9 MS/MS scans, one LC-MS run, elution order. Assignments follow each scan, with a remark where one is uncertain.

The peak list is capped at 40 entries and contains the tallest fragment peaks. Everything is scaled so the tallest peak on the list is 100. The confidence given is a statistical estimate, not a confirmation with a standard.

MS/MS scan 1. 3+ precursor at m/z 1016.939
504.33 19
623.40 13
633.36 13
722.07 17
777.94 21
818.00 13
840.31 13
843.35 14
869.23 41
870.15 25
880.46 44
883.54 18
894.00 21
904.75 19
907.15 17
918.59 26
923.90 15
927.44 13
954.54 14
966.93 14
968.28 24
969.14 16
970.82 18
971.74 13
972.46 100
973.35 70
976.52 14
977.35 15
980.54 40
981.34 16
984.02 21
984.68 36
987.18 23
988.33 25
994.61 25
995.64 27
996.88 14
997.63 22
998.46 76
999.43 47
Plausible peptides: unknown

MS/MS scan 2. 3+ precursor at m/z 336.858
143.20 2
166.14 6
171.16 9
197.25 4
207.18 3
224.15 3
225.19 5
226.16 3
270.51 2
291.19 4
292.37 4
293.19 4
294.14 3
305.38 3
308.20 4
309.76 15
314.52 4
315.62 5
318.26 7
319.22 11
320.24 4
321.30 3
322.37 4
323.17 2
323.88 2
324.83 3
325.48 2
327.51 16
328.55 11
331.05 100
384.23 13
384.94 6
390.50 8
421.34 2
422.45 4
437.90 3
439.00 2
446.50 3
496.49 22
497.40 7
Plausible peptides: no confident match

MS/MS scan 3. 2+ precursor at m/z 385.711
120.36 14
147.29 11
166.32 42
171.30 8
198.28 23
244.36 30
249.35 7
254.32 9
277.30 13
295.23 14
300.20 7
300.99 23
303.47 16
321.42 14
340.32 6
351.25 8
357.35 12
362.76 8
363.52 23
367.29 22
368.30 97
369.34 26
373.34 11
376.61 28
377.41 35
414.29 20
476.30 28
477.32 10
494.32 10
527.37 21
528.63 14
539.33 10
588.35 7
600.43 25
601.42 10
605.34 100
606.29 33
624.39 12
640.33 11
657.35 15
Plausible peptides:
* LGTVPHF - 60%
* YIHIPGA - 20%
* anything else - 20%
Peak annotations for the leading candidate: {"y1": 166.32, "y5": 600.43, "y5++": 300.99, "y6": 657.35, "b2": 171.30, "b6": 605.34, "b3-H2O": 254.32, "b6-NH3": 588.35, "a3": 244.36, "y2 or b6++": 303.47, "immonium F": 120.36, "y5 iso1": 601.42, "b6 iso1": 606.29}

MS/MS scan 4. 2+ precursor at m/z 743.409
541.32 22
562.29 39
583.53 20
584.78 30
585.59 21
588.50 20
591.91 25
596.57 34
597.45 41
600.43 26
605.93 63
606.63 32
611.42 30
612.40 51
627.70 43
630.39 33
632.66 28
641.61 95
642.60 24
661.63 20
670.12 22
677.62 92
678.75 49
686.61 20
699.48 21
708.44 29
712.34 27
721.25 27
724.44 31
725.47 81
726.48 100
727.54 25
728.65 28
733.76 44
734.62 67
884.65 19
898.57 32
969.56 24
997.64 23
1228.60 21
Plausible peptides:
* GVRGTEGKIQAIAW - 50%
* anything else - 50%
Peak annotations: {"y5": 588.50, "b6": 600.43, "b9": 898.57, "b12++": 605.93, "b13++": 641.61, "y9-H2O": 997.64, "precursor-H2O++": 734.62}

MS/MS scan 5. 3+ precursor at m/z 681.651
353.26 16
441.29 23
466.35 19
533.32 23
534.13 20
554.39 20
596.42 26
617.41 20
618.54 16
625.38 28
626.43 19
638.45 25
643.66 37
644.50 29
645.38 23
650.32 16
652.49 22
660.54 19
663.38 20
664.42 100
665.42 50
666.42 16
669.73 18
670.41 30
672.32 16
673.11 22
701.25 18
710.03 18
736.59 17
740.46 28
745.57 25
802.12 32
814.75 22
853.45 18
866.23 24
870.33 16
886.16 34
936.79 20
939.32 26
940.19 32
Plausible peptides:
* NGTLDHPDQPDLDAIKM(ox)F - 99%
Peak annotations: {"y3": 441.29, "y4": 554.39, "y5": 625.38, "y6": 740.46, "y7": 853.45, "y9++": 533.32, "y15++": 886.16, "y16++": 936.79, "b6": 638.45, "b12++": 652.49, "b13++": 710.03, "b14++": 745.57, "b15++": 802.12, "b16++": 866.23, "b14-H2O++": 736.59, "b12-H2O++ or y17+++": 643.66}

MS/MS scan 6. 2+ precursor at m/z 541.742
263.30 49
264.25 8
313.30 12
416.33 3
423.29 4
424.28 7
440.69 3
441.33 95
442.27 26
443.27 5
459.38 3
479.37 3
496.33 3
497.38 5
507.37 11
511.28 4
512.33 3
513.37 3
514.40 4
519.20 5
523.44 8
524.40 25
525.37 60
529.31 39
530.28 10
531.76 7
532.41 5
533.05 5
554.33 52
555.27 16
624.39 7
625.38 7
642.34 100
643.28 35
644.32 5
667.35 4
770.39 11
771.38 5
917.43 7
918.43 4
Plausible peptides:
* GDQDLLQM(ox)F - 50%
* GDQDILQM(ox)F - 50%
Peak annotations for the leading candidate: {"y2": 313.30, "y3": 441.33, "y4": 554.33, "y5": 667.35, "b4": 416.33, "b5": 529.31, "b6": 642.34, "b7": 770.39, "b8": 917.43, "y3-H2O": 423.29, "y3-NH3": 424.28, "b5-H2O": 511.28, "b6-H2O": 624.39, "y3 iso1": 442.27, "b5 iso1": 530.28, "y4 iso1": 555.27, "b6 iso1": 643.28, "b7 iso1": 771.38, "b8 iso1": 918.43}

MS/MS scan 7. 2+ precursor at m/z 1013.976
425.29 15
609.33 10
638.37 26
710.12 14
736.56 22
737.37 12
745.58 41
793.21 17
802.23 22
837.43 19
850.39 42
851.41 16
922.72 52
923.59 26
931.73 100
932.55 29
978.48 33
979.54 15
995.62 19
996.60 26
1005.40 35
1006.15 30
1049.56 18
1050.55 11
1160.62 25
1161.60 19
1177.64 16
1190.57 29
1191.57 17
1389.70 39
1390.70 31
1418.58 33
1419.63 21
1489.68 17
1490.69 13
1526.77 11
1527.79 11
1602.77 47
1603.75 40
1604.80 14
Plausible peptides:
* NGTLDHPDQPDLDAIKMF - 99%
Peak annotations: {"y3": 425.29, "y5": 609.33, "y7": 837.43, "y9": 1049.56, "y10": 1177.64, "y12": 1389.70, "y13": 1526.77, "b6": 638.37, "b8": 850.39, "b9": 978.48, "b11": 1190.57, "b13": 1418.58, "b13++": 710.12, "b14": 1489.68, "b14++": 745.58, "b15": 1602.77, "b17++": 931.73, "y10-NH3": 1160.62, "precursor-H2O++": 1005.40, "b8 iso1": 851.41, "b9 iso1": 979.54, "y9 iso1": 1050.55, "y10-NH3 iso1": 1161.60, "b11 iso1": 1191.57, "y12 iso1": 1390.70, "b13 iso1": 1419.63, "b14 iso1": 1490.69, "y13 iso1": 1527.79, "b15 iso1": 1603.75}

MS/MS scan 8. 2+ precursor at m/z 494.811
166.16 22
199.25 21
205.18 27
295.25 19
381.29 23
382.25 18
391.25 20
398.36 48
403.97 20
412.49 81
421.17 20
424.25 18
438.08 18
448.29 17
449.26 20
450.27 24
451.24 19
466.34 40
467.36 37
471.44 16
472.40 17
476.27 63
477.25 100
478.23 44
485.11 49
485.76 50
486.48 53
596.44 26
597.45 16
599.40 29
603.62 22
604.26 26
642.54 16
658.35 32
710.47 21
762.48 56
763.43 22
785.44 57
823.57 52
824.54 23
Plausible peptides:
* LIKLQNIF - 90%
Peak annotations: {"y1": 166.16, "y6": 762.48, "b5": 596.44, "b6": 710.47, "b7": 823.57, "b7++": 412.49, "b4-H2O": 450.27, "a2": 199.25, "precursor-H2O++": 485.76, "y6 iso1": 763.43, "b7 iso1": 824.54}

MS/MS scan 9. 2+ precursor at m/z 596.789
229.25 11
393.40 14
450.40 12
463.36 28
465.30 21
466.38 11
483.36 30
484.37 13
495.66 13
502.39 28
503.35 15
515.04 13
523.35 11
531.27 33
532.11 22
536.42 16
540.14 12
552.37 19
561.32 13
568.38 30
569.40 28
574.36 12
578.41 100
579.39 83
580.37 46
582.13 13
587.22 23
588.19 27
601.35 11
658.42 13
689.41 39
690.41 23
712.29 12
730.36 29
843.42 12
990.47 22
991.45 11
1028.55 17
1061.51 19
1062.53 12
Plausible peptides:
* ETLQEELM(ox)AL - 90%
Peak annotations: {"y4": 463.36, "b5": 601.35, "b6": 730.36, "b7": 843.42, "b8": 990.47, "b9": 1061.51, "y5-H2O": 574.36, "b6-H2O": 712.29, "b8 iso1": 991.45, "b9 iso1": 1062.53}

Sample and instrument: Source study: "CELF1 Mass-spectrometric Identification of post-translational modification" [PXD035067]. Sample organism: Homo sapiens. The sample: strain: MCF-10A; material: cells, GFP-CELF1 immunoprecipitate gel band; genotype: overexpression of GFP-tagged wild-type CELF1; extract: chymotrypsin digest. Peptides were generated by digestion with chymotrypsin. Spectra were recorded on Orbitrap Fusion Lumos using CID fragmentation. Fragment tolerance: 0.5 m/z.